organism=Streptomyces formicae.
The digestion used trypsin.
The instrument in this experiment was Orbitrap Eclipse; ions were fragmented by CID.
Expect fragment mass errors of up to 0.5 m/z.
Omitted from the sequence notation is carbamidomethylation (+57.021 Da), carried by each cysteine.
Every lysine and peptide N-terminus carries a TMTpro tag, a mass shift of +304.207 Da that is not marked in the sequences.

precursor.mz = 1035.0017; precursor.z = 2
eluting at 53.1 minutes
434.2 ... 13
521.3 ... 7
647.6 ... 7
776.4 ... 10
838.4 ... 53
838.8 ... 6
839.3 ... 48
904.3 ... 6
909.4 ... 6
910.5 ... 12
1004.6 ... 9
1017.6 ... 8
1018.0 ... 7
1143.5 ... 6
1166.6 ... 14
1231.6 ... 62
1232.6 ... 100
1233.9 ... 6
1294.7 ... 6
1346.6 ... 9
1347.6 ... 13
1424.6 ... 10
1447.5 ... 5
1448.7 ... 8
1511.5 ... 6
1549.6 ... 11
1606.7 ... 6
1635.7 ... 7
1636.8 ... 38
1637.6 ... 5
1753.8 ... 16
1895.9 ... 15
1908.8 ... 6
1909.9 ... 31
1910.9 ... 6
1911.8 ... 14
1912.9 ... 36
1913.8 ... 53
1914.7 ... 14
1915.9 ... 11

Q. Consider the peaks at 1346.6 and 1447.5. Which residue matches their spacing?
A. The gap equals 100.9 and corresponds to threonine (T), which has a residue mass of 101.0.

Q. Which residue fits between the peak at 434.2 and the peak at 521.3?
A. For a gap of 87.1, the match is serine (S), with residue mass 87.0.

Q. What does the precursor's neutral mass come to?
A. Using (m/z − 1.00728) × 2, the mass is 2067.989 Da.

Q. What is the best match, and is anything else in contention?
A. ESTTDAQGAEESLEAAR 0.99

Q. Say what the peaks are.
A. 434.2 (b1); 521.3 (b2); 838.4 (b5); 904.3 (y8); 909.4 (b6); 1143.5 (y11-NH3); 1231.6 (y12); 1294.7 (b10); 1346.6 (y13); 1447.5 (y14); 1606.7 (b13-NH3); 1635.7 (y16)

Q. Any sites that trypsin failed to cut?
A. No.

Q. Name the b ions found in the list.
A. b1, b2, b5, b6 and b10.